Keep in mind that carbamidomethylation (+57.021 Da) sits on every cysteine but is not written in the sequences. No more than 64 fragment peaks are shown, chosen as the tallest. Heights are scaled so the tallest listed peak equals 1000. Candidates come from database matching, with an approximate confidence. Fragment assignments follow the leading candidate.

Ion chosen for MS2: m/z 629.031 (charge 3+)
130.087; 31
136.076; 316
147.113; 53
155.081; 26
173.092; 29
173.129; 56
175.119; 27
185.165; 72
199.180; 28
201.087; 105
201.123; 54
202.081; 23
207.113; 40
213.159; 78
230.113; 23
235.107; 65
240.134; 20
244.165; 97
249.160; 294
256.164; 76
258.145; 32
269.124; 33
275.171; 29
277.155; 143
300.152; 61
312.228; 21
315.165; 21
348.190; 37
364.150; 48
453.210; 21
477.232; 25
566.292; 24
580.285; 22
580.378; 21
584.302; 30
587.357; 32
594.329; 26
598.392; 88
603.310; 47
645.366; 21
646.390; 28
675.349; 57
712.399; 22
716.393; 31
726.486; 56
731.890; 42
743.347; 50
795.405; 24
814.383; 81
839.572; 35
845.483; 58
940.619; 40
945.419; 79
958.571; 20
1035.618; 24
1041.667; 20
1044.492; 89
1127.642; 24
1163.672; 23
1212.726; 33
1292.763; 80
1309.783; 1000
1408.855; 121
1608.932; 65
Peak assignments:
y1 +K: 147.113
y2 +Q: 275.171
y5 +PLL: 598.392
y6 +K: 726.486
y7 +I: 839.572
y8 +T: 940.619
y9 +T: 1041.667
y11 +GN: 1212.726
y12 +P: 1309.783
y13 +V: 1408.855
y15 +AE: 1608.932
b2 +LY: 277.155
b3 +A: 348.190
b4 +E: 477.232
y1-17: 130.087
y2-17: 258.145
y12-17: 1292.763
y12-18(2+): 646.390
a2: 249.160
PG internal: 155.081
AE-28 internal: 173.092
AE internal: 201.087
YA-28 internal: 207.113
YA internal: 235.107
PGN internal: 269.124
YAE internal: 364.150
PGNTTI internal: 584.302
imm. Y: 136.076
Possible sequences:
1. LYAEVPGNTTIKPLLQK, very high
Mods: none
Chemical formula: C87H145N21O25
Matched intensity: 66%
Bonds covered: 12 of 16
Source protein: Transient receptor potential cation channel subfamily M member-like 2 (TRPM2, A7T1N0)
Taxon: Nematostella vectensis
Precursor neutral mass: 1884.071 Da

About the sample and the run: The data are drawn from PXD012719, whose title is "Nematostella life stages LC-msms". The biological source of the sample is Nematostella vectensis. Digest: trypsin. The data come from Q Exactive. Note that fragments of known charge are reported as if singly charged.